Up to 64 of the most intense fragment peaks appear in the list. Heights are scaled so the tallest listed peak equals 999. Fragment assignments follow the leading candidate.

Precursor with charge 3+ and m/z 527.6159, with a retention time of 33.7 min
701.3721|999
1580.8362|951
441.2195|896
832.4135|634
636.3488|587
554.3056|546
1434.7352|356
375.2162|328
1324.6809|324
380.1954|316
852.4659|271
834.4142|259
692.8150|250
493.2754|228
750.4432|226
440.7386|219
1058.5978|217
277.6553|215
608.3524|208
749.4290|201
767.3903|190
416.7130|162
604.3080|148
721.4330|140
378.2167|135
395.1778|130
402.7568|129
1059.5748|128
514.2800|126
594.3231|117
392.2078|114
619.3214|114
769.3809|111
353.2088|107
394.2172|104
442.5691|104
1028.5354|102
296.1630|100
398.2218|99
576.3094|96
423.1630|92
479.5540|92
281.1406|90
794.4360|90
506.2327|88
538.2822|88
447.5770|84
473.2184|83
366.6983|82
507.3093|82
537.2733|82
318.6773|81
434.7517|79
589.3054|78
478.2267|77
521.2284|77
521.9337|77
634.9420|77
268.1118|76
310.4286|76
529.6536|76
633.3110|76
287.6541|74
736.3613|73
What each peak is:
* 441.2195 = y3
* 554.3056 = y4
* 277.6553 = y4²⁺
* 701.3721 = y5
* 832.4135 = y6
* 416.7130 = y6²⁺
* 594.3231 = y9²⁺
* 1324.6809 = y10
* 394.2172 = b3
* 636.3488 = b5
* 318.6773 = b5²⁺
* 749.4290 = b6
* 375.2162 = b6²⁺
* 440.7386 = b7²⁺
* 514.2800 = b8²⁺
* 537.2733 = y4-NH3
* 1434.7352 = y11-H2O
* 506.2327 = b4-NH3
* 619.3214 = b5-NH3
* 608.3524 = a5
* 721.4330 = a6
* 521.9337 = precursor-NH3³⁺
* 1580.8362 = precursor
* 380.1954 = internal HEL
* 398.2218 = internal FIH
* 493.2754 = internal HELL
Potential peptides: {"KQHELLMFIHER": 0.99}
Molecular formula: C71H113N21O18S; Bond coverage: 7 of 11; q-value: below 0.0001; Source protein: LexA repressor (lexA, Q9A724); Organism: Caulobacter vibrioides; Neutral mass: 1579.826 Da; Order taken from the database: K1-Q2, E4-L5, H10-R12

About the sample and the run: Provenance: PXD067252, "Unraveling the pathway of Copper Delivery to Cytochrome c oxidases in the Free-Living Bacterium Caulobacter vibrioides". Sample source (organism): Caulobacter vibrioides NA1000. Experimental condition: strain: NA1000; material: whole cells. The digest was prepared with trypsin. Measurements were performed with timsTOF Pro as the instrument.